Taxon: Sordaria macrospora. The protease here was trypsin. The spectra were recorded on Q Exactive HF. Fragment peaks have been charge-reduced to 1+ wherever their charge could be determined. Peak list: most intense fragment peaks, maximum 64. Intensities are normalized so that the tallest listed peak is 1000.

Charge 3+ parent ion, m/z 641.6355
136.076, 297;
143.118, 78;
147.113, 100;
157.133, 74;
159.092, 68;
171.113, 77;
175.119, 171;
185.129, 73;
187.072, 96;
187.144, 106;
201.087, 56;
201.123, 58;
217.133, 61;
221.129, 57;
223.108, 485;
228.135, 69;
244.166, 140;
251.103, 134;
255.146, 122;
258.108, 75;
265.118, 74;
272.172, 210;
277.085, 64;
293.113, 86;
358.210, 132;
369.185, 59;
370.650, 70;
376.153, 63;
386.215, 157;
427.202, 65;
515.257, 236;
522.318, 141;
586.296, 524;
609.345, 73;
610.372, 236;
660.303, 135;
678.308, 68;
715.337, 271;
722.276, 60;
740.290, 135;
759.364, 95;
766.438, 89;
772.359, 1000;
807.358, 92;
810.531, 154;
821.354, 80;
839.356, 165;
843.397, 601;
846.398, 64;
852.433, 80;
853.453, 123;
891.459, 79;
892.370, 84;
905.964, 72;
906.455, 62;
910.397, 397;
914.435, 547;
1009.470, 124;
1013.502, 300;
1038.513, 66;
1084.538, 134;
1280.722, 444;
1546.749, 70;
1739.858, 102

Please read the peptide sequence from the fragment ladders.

Precursor record: m/z 641.6355 | charge 3+ | neutral mass 1921.885 Da.

y ions in order from the C-terminus, measured from water plus a proton (19.018):
y1 175.119: +156.101 = R
y2 272.172: +97.053 = P
y3 386.215: +114.043 = N
y4 515.257: +129.042 = E
y5 586.296: +71.039 = A
y6 715.337: +129.041 = E
y7 772.359: +57.022 = G
y8 843.397: +71.038 = A
y9 914.435: +71.038 = A
y10 1013.502: +99.067 = V
y11 1084.538: +71.036 = A
Step from the last y ion to MH+: 838.35 = an unread stretch

Reading the b ions from the N-terminus, with a proton (1.007) as the start:
b2 251.103: +250.096 = a mass that would fit S + Y
b 740.290: +489.187 = an unread stretch
b 839.356: +99.066 = V
b 910.397: +71.041 = A
b 1009.470: +99.073 = V

These steps get as far as {250.096}{489.187}VAVAAGEAENPR, leaving the gaps open.

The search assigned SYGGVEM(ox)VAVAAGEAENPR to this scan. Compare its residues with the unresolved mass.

Gap 250.096 -> SY (250.095)
Gap 489.187 -> GGVEM(ox) (489.189)
Whole peptide: calculated 1921.884 Da, measured 1921.885.

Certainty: confident, 99%
Assigned peaks: Y immonium 136.076, internal VA-CO 143.118, internal VA 171.113, y1 175.119, internal GE 187.072, internal EA 201.087, a2 223.108, b2 251.103, y2-NH3 255.146, internal AGE 258.108, y2 272.172, internal EM(ox) 277.085, y3-NH3 369.185, internal VEM(ox) 376.153, y3 386.215, y4 515.257, y5 586.296, y6 715.337, b7-H2O 722.276, b7 740.290, y7 772.359, b8-H2O 821.354, b8 839.356, y8 843.397, b9-CH4SO 846.398, b9 910.397, y9 914.435, b10 1009.470, y10 1013.502, y11 1084.538